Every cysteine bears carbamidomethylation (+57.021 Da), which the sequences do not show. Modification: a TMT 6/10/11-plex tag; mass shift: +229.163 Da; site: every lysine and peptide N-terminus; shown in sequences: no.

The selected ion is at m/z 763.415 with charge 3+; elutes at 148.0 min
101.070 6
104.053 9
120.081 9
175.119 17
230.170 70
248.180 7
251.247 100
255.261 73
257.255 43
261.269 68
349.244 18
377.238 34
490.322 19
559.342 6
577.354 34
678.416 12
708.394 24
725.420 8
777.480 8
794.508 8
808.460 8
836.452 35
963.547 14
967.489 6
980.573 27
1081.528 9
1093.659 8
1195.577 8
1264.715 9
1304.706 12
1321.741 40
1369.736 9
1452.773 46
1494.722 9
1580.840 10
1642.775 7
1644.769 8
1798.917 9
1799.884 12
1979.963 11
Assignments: 101.070 (imm. Q), 104.053 (imm. M), 120.081 (imm. F), 175.119 (y1), 230.170 (intact tag), 349.244 (a1), 377.238 (b1), 490.322 (b2), 559.342 (b3-H2O), 577.354 (b3), 678.416 (y3-NH3), 708.394 (b4), 777.480 (y4-NH3), 794.508 (y4), 808.460 (a5), 836.452 (b5), 963.547 (y6-NH3), 967.489 (b6), 980.573 (y6), 1081.528 (b8), 1093.659 (y7), 1195.577 (b9), 1264.715 (y9), 1304.706 (y10-NH3), 1321.741 (y10), 1452.773 (y11), 1494.722 (b12), 1580.840 (y12), 1798.917 (y14)
Peptide candidates:
- FISMQMGGNLGEVYKR	0.99
Molecular formula: C96[13C]8H168N24[15N]2O27S2
Backbone bonds with an ion: 12 of 15
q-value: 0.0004

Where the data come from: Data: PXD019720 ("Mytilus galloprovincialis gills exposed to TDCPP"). The biological source of the sample is Mytilus galloprovincialis. Sample conditions: run type: fraction series; material: gills; mixed conditions: control, solvent control (acetone) and TDCPP 10 µg/L at 7 and 28 days; extract: high pH reversed-phase peptide fraction; fraction: fraction 8. Cleavage enzyme: trypsin. What were the spectra measured on? LTQ Orbitrap Elite.